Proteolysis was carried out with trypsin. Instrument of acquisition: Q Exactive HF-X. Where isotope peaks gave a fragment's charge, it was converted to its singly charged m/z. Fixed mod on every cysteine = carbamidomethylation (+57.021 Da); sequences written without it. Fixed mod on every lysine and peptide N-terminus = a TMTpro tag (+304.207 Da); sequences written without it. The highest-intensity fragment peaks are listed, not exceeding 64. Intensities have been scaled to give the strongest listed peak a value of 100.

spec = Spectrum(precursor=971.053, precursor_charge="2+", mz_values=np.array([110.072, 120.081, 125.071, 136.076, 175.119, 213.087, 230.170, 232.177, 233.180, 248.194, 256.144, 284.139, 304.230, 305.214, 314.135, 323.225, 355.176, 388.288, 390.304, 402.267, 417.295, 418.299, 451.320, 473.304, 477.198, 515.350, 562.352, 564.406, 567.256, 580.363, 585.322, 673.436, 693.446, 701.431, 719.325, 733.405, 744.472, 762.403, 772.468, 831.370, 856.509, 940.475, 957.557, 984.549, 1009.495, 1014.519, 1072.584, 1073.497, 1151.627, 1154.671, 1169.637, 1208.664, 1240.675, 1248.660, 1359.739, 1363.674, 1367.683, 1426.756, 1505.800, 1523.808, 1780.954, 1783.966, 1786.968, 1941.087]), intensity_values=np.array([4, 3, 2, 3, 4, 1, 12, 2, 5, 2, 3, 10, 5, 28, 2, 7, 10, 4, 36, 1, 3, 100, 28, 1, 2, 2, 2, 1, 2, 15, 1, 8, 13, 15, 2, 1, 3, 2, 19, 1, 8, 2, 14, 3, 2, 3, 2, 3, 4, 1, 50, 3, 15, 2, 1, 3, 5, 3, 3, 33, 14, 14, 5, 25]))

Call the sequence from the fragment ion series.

The precursor at m/z 971.053, charge 2+, has a neutral mass of 1940.091 Da.

From the C-terminus, the y series, with water plus one proton (19.018) as its origin:
y1 451.320: +432.302 = K(+304.21)
y2 580.363: +129.043 = E
y3 693.446: +113.083 = L/I
y4 856.509: +163.063 = Y
y5 957.557: +101.048 = T
y6 1072.584: +115.027 = D
y7 1169.637: +97.053 = P
y8 1240.675: +71.038 = A
y9 1426.756: +186.081 = W
y10 1523.808: +97.052 = P
The gap from the last y ion to the whole peptide (MH+) is 417.29, which corresponds to L/I with the terminal +304.21

b series from the N-terminal end, starting value H+ (1.007):
b1 418.299: +417.292 = L/I with the terminal +304.21
b2 515.350: +97.051 = P
b3 701.431: +186.081 = W
b4 772.468: +71.037 = A
b6 984.549: +212.081 = possibly D + P (order not shown)
b8 1248.660: +264.111 = possibly T + Y (order not shown)
The gap from the last b ion to the whole peptide (MH+, less water) is 674.43, which corresponds to an unread stretch

For the matched peptide, LPWAPDTYLEK, the calculated mass is 1940.090 Da. Caveat: nothing in these steps tells L from I.

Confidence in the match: 0.99
Identified fragments:
m/z 451.320: y1 +K
m/z 580.363: y2 +E
m/z 693.446: y3 +L
m/z 856.509: y4 +Y
m/z 957.557: y5 +T
m/z 1072.584: y6 +D
m/z 1169.637: y7 +P
m/z 585.322: y7^2+
m/z 1240.675: y8 +A
m/z 1426.756: y9 +W
m/z 1523.808: y10 +P
m/z 762.403: y10^2+
m/z 418.299: b1 +L
m/z 515.350: b2 +P
m/z 701.431: b3 +W
m/z 772.468: b4 +A
m/z 984.549: b6 +PD
m/z 1248.660: b8 +TY
m/z 562.352: y2-H2O
m/z 1151.627: y7-H2O
m/z 1505.800: y10-H2O
m/z 390.304: a1
m/z 673.436: a3
m/z 744.472: a4
m/z 1941.087: precursor
m/z 213.087: internal PD
m/z 256.144: internal PW-CO
m/z 284.139: internal PW
m/z 314.135: internal PDT
m/z 355.176: internal PWA
m/z 477.198: internal PDTY
m/z 567.256: internal PWAPD
m/z 719.325: internal PDTYLE
m/z 136.076: Y immonium
m/z 305.214: whole tag